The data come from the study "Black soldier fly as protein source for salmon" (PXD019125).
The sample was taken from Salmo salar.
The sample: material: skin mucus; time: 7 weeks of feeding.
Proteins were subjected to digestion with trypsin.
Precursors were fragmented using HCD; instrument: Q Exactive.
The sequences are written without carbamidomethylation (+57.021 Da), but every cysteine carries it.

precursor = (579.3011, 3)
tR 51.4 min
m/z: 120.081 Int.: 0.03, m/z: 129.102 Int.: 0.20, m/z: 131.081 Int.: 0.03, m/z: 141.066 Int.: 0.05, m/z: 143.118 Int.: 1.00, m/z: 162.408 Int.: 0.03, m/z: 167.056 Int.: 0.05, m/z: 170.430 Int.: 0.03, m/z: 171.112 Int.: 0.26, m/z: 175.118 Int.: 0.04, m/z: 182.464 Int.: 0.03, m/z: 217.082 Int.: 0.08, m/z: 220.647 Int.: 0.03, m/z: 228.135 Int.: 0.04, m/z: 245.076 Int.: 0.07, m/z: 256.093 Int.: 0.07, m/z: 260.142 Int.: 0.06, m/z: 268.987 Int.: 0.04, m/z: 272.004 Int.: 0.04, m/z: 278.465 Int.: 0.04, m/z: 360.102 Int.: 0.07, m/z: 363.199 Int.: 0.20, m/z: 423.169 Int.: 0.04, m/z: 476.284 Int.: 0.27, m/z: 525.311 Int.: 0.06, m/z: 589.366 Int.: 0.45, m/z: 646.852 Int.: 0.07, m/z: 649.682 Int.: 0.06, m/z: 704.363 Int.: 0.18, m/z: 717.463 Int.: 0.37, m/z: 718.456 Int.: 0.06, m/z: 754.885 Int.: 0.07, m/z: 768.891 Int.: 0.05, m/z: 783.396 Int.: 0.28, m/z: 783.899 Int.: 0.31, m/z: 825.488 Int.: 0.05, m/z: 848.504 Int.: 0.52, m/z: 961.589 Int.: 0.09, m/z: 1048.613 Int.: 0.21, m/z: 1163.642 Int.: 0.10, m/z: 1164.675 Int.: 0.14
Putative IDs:
1) GLGTDEDSIMKLLTSR: high
Modifications: none
Formula: C72H126N20O27S
Monoisotopic mass: 1734.8822 Da
Mass error: -0.4 ppm
Backbone bonds with an ion: 13 of 15
Observed mass: 1734.881 Da
Peak assignments: a2 = 143.12, y7 = 848.50, y5 = 589.37, y6 = 717.46, y14++ isotope = 783.90, y14++ = 783.40, y4 = 476.28, b2 = 171.11, y9 = 1048.61, y3 = 363.20, y12++ = 704.36, y10 = 1163.64, y8 = 961.59, internal TD = 217.08, internal DE = 245.08, y13++ = 754.89, internal DED = 360.10, y11++ = 646.85, internal MK = 260.14, y1 = 175.12, b3 = 228.14